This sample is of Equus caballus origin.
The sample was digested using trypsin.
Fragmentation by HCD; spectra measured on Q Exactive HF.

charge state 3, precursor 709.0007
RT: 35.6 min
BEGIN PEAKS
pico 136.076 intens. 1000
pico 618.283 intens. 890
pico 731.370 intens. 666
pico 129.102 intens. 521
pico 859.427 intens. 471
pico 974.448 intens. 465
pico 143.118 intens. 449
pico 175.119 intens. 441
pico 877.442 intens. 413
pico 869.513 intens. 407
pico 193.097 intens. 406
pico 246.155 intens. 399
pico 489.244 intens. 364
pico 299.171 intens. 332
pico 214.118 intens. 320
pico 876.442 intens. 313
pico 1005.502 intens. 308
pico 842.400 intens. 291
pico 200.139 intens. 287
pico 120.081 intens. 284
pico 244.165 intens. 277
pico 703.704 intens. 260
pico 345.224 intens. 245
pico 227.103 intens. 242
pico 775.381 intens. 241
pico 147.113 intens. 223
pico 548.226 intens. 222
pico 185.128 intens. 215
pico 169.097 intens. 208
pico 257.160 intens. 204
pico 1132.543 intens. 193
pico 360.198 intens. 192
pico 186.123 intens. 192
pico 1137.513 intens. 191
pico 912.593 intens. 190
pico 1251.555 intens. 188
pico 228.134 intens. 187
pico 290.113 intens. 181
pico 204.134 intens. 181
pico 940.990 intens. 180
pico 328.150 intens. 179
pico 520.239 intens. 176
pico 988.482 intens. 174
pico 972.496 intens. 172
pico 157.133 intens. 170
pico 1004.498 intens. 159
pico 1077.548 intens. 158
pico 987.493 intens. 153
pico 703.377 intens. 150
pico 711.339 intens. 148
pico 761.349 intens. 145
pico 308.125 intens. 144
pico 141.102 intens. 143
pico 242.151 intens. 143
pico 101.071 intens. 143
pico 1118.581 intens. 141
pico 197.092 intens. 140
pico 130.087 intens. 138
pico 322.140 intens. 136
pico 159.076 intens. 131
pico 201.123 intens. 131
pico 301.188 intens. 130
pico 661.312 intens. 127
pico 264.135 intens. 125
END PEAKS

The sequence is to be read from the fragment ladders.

The precursor, m/z 709.0007 with charge state 3+, has neutral mass 2123.980 Da.

y series, C-terminal end first, starting from the mass of water plus a proton (19.018):
y1 175.119: +156.101 = R
y2 246.155: +71.036 = A
y3 360.198: +114.043 = N
y4 489.244: +129.046 = E
y5 618.283: +129.039 = E
y6 731.370: +113.087 = L/I
y7 859.427: +128.057 = Q
y8 974.448: +115.021 = D
y9 1137.513: +163.065 = Y
y10 1251.555: +114.042 = N
Delta (MH+ - last y): 873.43 = an unread stretch

b series, read from the N-terminus, beginning at a proton (1.007):
b2 214.118: +213.111 = a gap consistent with G + R, or N + V
b(n) 761.349: +547.231 = an unread stretch
b(n) 988.482: +227.133 = a gap consistent with A + R, or L/I + N, or Q + V

Across the two ladders, b 761.349 to the complement of y 1251.555: 113.09 = L/I

So far the sequence reads {213.111}{547.231}LNYDQLEENAR, with masses in place of the unread parts. Leu and Ile weigh the same, so both are written L.

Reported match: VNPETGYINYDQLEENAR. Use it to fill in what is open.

- VN: calculated 213.111, observed 213.111
- PETGY: calculated 547.228, observed 547.231
Calculated mass 2123.976 Da; observed 2123.980 Da.

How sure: 99%
Assigned peaks: 136.076 -> Imm-Y; 618.283 -> y5; 731.370 -> y6; 859.427 -> y7; 974.448 -> y8; 175.119 -> y1; 246.155 -> y2; 489.244 -> y4; 214.118 -> b2; 842.400 -> y7-NH3; 360.198 -> y3; 186.123 -> a2; 1137.513 -> y9; 1251.555 -> y10; 328.150 -> internal PET; 520.239 -> internal YDQL; 988.482 -> b9; 761.349 -> b7; 101.071 -> Imm-Q; 197.092 -> b2-NH3; 322.140 -> internal TGY